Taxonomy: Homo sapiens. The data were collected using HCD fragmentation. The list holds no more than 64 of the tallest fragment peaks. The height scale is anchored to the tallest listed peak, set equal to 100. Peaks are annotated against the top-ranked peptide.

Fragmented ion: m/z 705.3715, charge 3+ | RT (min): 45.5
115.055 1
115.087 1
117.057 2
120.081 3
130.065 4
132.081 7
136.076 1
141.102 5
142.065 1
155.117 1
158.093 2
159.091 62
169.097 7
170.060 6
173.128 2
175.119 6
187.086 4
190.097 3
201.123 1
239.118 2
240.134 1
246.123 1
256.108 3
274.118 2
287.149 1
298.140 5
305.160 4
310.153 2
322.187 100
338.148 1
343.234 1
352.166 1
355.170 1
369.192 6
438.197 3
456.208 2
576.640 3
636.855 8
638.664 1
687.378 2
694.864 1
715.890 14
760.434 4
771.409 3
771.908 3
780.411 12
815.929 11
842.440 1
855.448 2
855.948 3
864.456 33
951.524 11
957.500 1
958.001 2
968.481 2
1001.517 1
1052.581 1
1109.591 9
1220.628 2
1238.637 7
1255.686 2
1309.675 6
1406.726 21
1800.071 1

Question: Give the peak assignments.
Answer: 175.119 is y1; 322.187 is y2; 760.434 is y6; 636.855 is y11^2; 687.378 is y12^2; 715.890 is y13^2; 780.411 is y14^2; 815.929 is y15^2; 864.456 is y16^2; 576.640 is y16^3; 957.500 is y17^2; 638.664 is y17^3; 201.123 is b2; 158.093 is y1-NH3; 305.160 is y2-NH3; 1255.686 is y11-NH3; 771.409 is y14-H2O^2; 855.448 is y16-H2O^2; 855.948 is y16-NH3^2; 369.192 is b3-H2O; 173.128 is a2; 141.102 is internal PA-CO; 169.097 is internal PA; 246.123 is internal SW-CO; 256.108 is internal SW-H2O; 274.118 is internal SW; 298.140 is internal PAE; 456.208 is internal PAEGT; 120.081 is Imm-F; 159.091 is Imm-W; 771.908 is y14-H2O^2 isotope; 958.001 is y17^2 isotope

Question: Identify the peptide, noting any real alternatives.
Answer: LSWPAEGTPASTRPLLDFR (prob. 99%)